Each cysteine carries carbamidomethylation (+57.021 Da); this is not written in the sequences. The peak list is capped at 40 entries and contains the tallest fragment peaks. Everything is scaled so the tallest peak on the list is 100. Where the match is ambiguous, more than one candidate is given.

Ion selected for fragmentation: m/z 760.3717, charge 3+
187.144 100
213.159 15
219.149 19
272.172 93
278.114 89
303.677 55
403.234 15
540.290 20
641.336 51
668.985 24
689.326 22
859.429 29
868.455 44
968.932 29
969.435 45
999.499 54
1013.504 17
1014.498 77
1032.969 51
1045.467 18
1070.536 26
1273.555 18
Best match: TIKGYGMGESGQAMNITHQQK, probable, 90%
Mods: none
Precursor error: +4.3 ppm
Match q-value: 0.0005
Observed mass: 2278.093 Da
Annotation:
mz,ion
403.234,y3 +QQK
540.290,y4 +H
641.336,y5 +T
868.455,y7 +NI
999.499,y8 +M
1070.536,y9 +A
968.932,y18^2
1032.969,y19^2 +K
187.144,a2
278.114,GYG internal
969.435,y18^2 isotope

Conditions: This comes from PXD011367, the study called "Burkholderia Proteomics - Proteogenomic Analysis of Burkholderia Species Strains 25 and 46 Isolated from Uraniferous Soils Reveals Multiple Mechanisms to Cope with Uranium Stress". Species sampled: Burkholderia sp. H5.7(2011). Sample conditions: strain: SRS-46; genome: SAMN08567954; material: cells; treatment: untreated (no uranium); dose: 0 µM uranium; time: 1 day; medium: 4 M medium with 0.04% yeast extract. The protein sample was treated with trypsin for digestion. For these measurements the instrument was Q Exactive.